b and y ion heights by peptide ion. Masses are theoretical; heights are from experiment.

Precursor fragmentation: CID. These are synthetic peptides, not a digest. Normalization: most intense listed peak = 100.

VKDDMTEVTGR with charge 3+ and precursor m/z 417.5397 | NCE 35
```
> (167.098 3) (y3(2+))
> (172.102 1) (b3(2+))
> (175.119 17) (y1)
> (216.632 23) (y4(2+))
> (228.171 8) (b2)
> (232.140 42) (y2)
> (281.153 13) (y5(2+))
> (295.136 5) (b5(2+))
> (331.677 33) (y6(2+))
> (333.188 100) (y3)
> (343.198 3) (b3)
> (345.660 34) (b6(2+))
> (397.197 30) (y7(2+))
> (410.181 25) (b7(2+))
> (432.257 96) (y4)
> (454.711 1) (y8(2+))
> (458.225 4) (b4)
> (459.715 53) (b8(2+))
> (510.239 43) (b9(2+))
> (512.224 7) (y9(2+))
> (538.750 2) (b10(2+))
> (561.299 41) (y5)
> (576.272 9) (y10(2+))
> (589.265 18) (b5)
> (662.347 6) (y6)
> (690.313 18) (b6)
> (793.387 1) (y7)
> (819.355 24) (b7)
> (918.424 3) (b8)
```

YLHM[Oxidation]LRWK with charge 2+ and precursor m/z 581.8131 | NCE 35
```
> (277.155 4) (b2)
> (281.128 1) (b4(2+))
> (333.192 7) (y2)
> (375.210 2) (y5(2+))
> (414.214 21) (b3)
> (443.739 100) (y6(2+))
> (489.293 10) (y3)
> (500.281 15) (y7(2+))
> (508.760 7) (b7(2+))
> (561.249 12) (b4)
> (602.377 18) (y4)
> (674.333 5) (b5)
> (749.413 24) (y5)
> (830.434 11) (b6)
> (886.472 17) (y6)
> (999.556 1) (y7)
> (1016.513 6) (b7)
```

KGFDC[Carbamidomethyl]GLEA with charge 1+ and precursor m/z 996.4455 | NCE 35
```
> (332.182 1) (y3)
> (333.192 5) (b3)
> (389.203 1) (y4)
> (448.219 31) (b4)
> (549.234 5) (y5)
> (608.250 9) (b5)
> (664.261 3) (y6)
> (665.271 8) (b6)
> (778.355 65) (b7)
> (811.329 2) (y7)
> (868.351 7) (y8)
> (907.398 100) (b8)
```

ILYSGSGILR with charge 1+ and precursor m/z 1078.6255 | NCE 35
```
> (390.239 11) (b3)
> (401.287 12) (y3)
> (458.309 46) (y4)
> (477.271 8) (b4)
> (534.292 9) (b5)
> (545.341 26) (y5)
> (602.362 80) (y6)
> (621.324 15) (b6)
> (678.346 100) (b7)
> (689.394 70) (y7)
> (791.430 93) (b8)
> (852.457 51) (y8)
> (904.514 41) (b9)
> (965.541 16) (y9)
```

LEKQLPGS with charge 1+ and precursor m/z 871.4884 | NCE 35
```
> (260.124 2) (y3)
> (371.229 2) (b3)
> (373.208 2) (y4)
> (499.287 13) (b4)
> (501.267 4) (y5)
> (612.372 100) (b5)
> (629.362 9) (y6)
> (709.424 4) (b6)
> (758.404 1) (y7)
> (766.446 9) (b7)
```

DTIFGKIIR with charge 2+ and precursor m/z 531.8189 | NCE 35
```
> (175.119 5) (y1)
> (217.082 8) (b2)
> (265.195 1) (y4(2+))
> (288.203 5) (y2)
> (293.705 2) (y5(2+))
> (330.166 11) (b3)
> (367.240 31) (y6(2+))
> (388.221 1) (b7(2+))
> (401.287 15) (y3)
> (423.782 54) (y7(2+))
> (474.305 55) (y8(2+))
> (477.234 4) (b4)
> (586.404 72) (y5)
> (662.351 1) (b6)
> (733.472 100) (y6)
> (775.435 3) (b7)
> (846.556 11) (y7)
> (888.519 5) (b8)
```